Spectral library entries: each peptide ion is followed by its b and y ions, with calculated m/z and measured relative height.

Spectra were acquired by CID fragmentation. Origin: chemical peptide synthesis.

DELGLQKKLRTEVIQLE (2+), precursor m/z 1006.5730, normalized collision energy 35
389.203 10 y3
415.182 30 b4
502.287 20 y4
528.266 30 b5
656.325 20 b6
706.399 40 b12²⁺
742.943 10 y12²⁺
755.933 150 b13²⁺
784.420 10 b7
799.485 20 y13²⁺
812.475 270 b14²⁺
827.996 50 y14²⁺
831.446 20 y7
876.504 480 b15²⁺
884.538 210 y15²⁺
912.515 50 b8
933.046 999 b16²⁺
949.060 360 y16²⁺
987.547 100 y8

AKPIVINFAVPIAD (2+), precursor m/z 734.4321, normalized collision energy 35
415.219 509 y4
509.345 40 b5
514.287 30 y5
575.853 30 b11²⁺
585.324 10 y6
622.429 60 b6
632.395 80 b12²⁺
667.913 160 b13²⁺
846.436 50 y8
883.540 30 b8
954.577 40 b9
959.520 40 y9
1053.646 999 b10
1058.588 10 y10
1263.782 30 b12
1268.725 50 y12

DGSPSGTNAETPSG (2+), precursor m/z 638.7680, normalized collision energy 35
260.088 635 b3
357.140 21 b4
361.172 656 y4
444.173 73 b5
490.214 135 y5
501.194 83 b6
561.251 219 y6
602.242 416 b7
675.294 229 y7
716.285 135 b8
776.342 52 y8
787.322 146 b9
833.364 94 y9
916.364 770 b10
920.396 21 y10
1017.448 999 y11
1104.480 21 y12
1114.465 21 b12

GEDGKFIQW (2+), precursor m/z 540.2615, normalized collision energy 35
187.071 60 b2
205.097 340 y1
302.098 30 b3
333.156 160 y2
359.120 10 b4
438.217 280 b8²⁺
446.240 30 y3
447.229 30 y7²⁺
487.215 60 b5
511.751 100 y8²⁺
593.308 40 y4
634.283 40 b6
747.367 340 b7
778.425 70 y6
875.426 999 b8
893.452 210 y7

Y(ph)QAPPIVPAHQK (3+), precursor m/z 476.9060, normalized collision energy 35
290.664 130 y5²⁺
340.198 40 y6²⁺
372.096 280 b2
412.230 10 y3
443.133 90 b3
445.266 40 y8²⁺
493.793 619 y9²⁺
529.311 999 y10²⁺
580.320 190 y5
679.389 10 y6
750.322 50 b6
849.391 30 b7
889.525 20 y8

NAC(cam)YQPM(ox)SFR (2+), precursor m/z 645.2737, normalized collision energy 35
186.087 10 b2
322.187 30 y2
346.118 212 b3
391.187 20 y6²⁺
409.219 81 y3
472.718 20 y7²⁺
509.181 141 b4
552.734 646 y8²⁺
556.255 81 y4
588.252 161 y9²⁺
637.240 999 b5
653.308 939 y5
734.293 20 b6
781.366 363 y6
881.328 50 b7
944.429 454 y7
968.360 30 b8
1104.460 182 y8
1115.428 71 b9

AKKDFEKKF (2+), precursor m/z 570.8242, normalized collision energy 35
200.139 90 b2
294.181 130 y2
328.234 30 b3
422.276 170 y3
424.237 20 b7²⁺
443.261 80 b4
471.258 120 y7²⁺
488.285 999 b8²⁺
535.306 70 y8²⁺
551.319 20 y4
590.330 30 b5
698.387 110 y5
719.372 230 b6
813.414 170 y6
847.467 320 b7
941.509 280 y7
975.562 10 b8

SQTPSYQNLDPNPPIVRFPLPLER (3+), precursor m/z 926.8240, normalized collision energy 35
317.146 21 b3
514.298 31 y4
563.840 31 y9²⁺
664.294 10 b6
668.909 21 y11²⁺
717.435 206 y12²⁺
724.435 21 y6
774.456 31 y13²⁺
792.352 21 b7
822.983 999 y14²⁺
871.504 41 y7
880.496 206 y15²⁺
906.395 41 b8
937.038 41 y16²⁺
994.060 154 y17²⁺
1019.479 41 b9
1027.605 10 y8
1058.089 134 y18²⁺
1076.545 62 b19²⁺
1126.673 10 y9
1133.087 31 b20²⁺
1134.506 113 b10
1139.621 72 y19²⁺
1183.137 72 y20²⁺
1231.663 824 y21²⁺
1282.187 247 y22²⁺
1302.677 21 b23²⁺
1345.602 31 b12
1644.958 21 y14

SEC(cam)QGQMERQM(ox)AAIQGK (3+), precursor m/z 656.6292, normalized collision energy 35
204.134 12 y2
217.082 75 b2
332.193 25 y3
367.697 12 y7²⁺
377.113 75 b3
431.726 12 y8²⁺
445.277 62 y4
505.171 50 b4
509.777 237 y9²⁺
516.314 75 y5
553.721 37 b9²⁺
562.193 37 b5
574.298 250 y10²⁺
587.351 112 y6
617.751 50 b10²⁺
639.818 237 y11²⁺
690.251 37 b6
691.268 37 b11²⁺
703.848 125 y12²⁺
726.787 75 b12²⁺
732.358 700 y13²⁺
734.387 50 y7
762.305 75 b13²⁺
796.388 487 y14²⁺
818.847 50 b14²⁺
821.292 37 b7
862.445 75 y8
876.403 999 y15²⁺
882.877 62 b15²⁺
911.387 25 b16²⁺
950.334 37 b8

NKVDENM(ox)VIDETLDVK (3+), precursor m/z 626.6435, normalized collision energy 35
229.124 70 b4²⁺
237.650 20 y4²⁺
243.145 100 b2
246.181 130 y2
288.174 30 y5²⁺
342.214 90 b3
350.667 40 b6²⁺
352.695 50 y6²⁺
361.208 240 y3
410.208 90 y7²⁺
424.184 519 b7²⁺
457.241 120 b4
466.750 340 y8²⁺
473.719 759 b8²⁺
474.292 350 y4
516.285 350 y9²⁺
530.261 689 b9²⁺
575.340 230 y5
586.283 140 b5
587.774 659 b10²⁺
589.802 310 y10²⁺
652.295 150 b11²⁺
700.326 170 b6
702.819 190 b12²⁺
704.383 250 y6
711.345 160 y12²⁺
759.361 400 b13²⁺
768.859 220 y13²⁺
816.875 420 b14²⁺
818.393 160 y14²⁺
819.409 999 y7
847.361 350 b7
866.409 320 b15²⁺
882.440 80 y15²⁺
932.494 799 y8
946.430 310 b8
1031.562 140 y9
1059.514 20 b9

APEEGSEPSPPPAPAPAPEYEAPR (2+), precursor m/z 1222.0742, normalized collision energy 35
427.182 20 b4
571.236 10 b6
635.315 60 y5
683.344 30 y13²⁺
700.278 170 b7
731.870 30 y14²⁺
780.396 310 y15²⁺
797.331 20 b8
823.912 10 y16²⁺
861.410 310 y7
872.439 110 y17²⁺
884.363 250 b9
932.447 20 y8
936.960 20 y18²⁺
980.476 10 y19²⁺
981.416 40 b10
1008.987 60 y20²⁺
1029.500 490 y9
1073.508 30 y21²⁺
1078.469 40 b11
1100.537 50 y10
1138.029 20 y22²⁺
1175.521 20 b12
1186.556 50 y23²⁺
1197.590 719 y11
1246.559 200 b13
1268.627 40 y12
1343.611 20 b14
1365.680 160 y13
1414.649 200 b15
1462.733 200 y14
1559.785 999 y15
1582.738 140 b17
1646.817 40 y16
1743.870 539 y17
1808.834 30 b19
1872.913 10 y18
1971.897 20 b20

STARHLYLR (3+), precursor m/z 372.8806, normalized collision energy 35
175.119 60 y1
189.087 40 b2
277.146 130 b5²⁺
282.679 120 y4²⁺
288.203 150 y2
333.688 140 b6²⁺
351.208 60 y5²⁺
415.219 50 b7²⁺
416.225 30 b4
429.259 40 y6²⁺
451.266 380 y3
464.777 999 y7²⁺
471.761 40 b8²⁺
515.301 140 y8²⁺
553.284 210 b5
564.350 120 y4
666.368 10 b6
701.409 10 y5